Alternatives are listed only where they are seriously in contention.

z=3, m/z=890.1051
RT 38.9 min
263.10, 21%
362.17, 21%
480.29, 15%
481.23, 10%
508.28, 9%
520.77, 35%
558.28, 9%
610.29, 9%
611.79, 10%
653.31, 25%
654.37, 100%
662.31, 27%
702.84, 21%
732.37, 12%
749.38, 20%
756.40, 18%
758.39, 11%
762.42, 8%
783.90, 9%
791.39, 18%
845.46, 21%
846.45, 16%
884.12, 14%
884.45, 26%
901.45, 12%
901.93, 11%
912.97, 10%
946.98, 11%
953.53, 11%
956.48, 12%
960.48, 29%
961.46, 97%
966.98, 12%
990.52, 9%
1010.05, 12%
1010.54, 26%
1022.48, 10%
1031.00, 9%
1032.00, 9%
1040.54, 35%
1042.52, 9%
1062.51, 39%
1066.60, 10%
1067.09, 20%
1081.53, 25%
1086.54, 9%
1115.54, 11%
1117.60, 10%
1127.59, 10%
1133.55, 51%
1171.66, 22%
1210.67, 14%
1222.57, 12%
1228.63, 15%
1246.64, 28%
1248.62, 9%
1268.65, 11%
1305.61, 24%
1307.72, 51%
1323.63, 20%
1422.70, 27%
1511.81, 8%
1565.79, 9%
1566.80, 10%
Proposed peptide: RIEEGFLDFDTVIATPDMMGVVGR - 90%
Molecular formula: C117H186N30O37S2; Intensity explained: 46%; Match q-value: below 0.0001; Source protein: Large ribosomal subunit protein uL1 (rplA, Q1D7U6); Protein positions: 106-129; Neutral mass: 2667.293 Da
Identified fragments: DF internal = 263.10, y9++ = 481.23, y11-H2O++ = 558.28, b10++ = 611.79, b11-H2O++ = 653.31, b11++ = 662.31, b12-H2O++ = 702.84, b6+ = 732.37, y7+ = 749.38, b7+ = 845.46, p-H2O+++ = 884.12, p-NH3+++ = 884.45, b8+ = 960.48, y9+ = 961.46, y19++ = 1042.52, y10+ = 1062.51, y11-H2O+ = 1115.54, y11+ = 1133.55, b10+ = 1222.57, y12-H2O+ = 1228.63, y12+ = 1246.64, b11-H2O+ = 1305.61, b11+ = 1323.63, b12+ = 1422.70

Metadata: Sample from Myxococcus xanthus. Cleaved with trypsin. Instrument: Orbitrap Exploris 480; fragmentation: HCD.